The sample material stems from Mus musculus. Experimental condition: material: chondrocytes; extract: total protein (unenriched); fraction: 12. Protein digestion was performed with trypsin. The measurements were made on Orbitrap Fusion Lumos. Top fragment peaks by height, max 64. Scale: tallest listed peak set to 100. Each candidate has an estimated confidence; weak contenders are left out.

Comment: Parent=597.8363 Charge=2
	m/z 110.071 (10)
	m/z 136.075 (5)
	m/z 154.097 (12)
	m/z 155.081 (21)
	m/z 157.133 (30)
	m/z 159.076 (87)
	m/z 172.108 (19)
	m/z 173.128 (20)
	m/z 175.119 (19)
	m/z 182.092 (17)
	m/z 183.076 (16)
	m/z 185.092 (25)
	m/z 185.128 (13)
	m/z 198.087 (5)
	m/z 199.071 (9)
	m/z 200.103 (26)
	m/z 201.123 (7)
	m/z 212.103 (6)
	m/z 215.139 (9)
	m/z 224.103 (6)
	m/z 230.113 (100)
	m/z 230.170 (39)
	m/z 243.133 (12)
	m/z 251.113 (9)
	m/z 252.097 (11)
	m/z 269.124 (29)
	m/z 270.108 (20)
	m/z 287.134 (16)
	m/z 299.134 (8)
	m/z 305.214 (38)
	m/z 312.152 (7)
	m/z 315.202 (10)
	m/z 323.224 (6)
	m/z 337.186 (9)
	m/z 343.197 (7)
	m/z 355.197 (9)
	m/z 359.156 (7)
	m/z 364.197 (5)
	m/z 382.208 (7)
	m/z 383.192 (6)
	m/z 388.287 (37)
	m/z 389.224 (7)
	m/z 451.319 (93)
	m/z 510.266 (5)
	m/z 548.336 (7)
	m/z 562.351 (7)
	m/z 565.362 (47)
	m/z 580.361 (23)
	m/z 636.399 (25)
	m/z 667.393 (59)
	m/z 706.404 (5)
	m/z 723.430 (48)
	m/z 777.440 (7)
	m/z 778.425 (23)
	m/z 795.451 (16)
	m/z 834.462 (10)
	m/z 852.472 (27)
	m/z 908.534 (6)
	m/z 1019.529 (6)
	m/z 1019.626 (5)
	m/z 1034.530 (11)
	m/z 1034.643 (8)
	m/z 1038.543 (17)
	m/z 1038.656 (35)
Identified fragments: 451.319 y1 +K[TMTpro]; 580.361 y2 +E; 667.393 y3 +S; 795.451 y4 +Q; 908.534 y5 +L; 200.103 b2 +QA; 287.134 b3 +S; 562.351 y2-H2O; 777.440 y4-H2O; 778.425 y4-NH3; 389.224 y4-H2O 2+; 182.092 b2-H2O; 183.076 b2-NH3; 269.124 b3-H2O; 270.108 b3-NH3; 382.208 b4-H2O; 383.192 b4-NH3; 510.266 b5-H2O; 172.108 a2; 305.214 tag ion
ID: QASLQSEK[TMTpro] (confidence 99%)
Modifications: a TMTpro tag on K8
Bond coverage: 6 of 7
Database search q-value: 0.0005
From protein: Melanoma inhibitory activity protein 2 (Mia2, Q91ZV0)
Protein positions: 956-963
Organism: Mus musculus
Order not fixed by the main ion series: Q1-A2